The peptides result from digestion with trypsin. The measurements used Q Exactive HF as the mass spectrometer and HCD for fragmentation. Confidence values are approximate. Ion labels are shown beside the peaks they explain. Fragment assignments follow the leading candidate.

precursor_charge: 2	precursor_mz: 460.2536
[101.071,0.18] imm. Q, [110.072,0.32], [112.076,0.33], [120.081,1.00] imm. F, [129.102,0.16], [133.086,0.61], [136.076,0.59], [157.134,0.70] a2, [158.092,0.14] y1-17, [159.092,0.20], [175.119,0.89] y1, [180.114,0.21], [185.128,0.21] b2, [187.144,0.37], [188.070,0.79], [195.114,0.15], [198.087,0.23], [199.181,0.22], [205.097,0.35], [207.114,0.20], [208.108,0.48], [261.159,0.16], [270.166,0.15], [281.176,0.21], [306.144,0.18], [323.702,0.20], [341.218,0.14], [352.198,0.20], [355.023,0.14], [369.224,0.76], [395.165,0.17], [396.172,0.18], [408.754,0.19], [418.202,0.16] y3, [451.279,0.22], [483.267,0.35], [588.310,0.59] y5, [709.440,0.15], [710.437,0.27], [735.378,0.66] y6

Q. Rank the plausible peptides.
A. ALFGLQDR
Match probability: 95%
Lower-ranked matches: -

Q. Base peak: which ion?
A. mz=120.081; ion=imm. F; description=the immonium ion of phenylalanine

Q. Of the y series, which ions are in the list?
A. y1, y3, y5 and y6.

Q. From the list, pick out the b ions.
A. b2.

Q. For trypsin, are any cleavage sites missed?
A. No missed sites.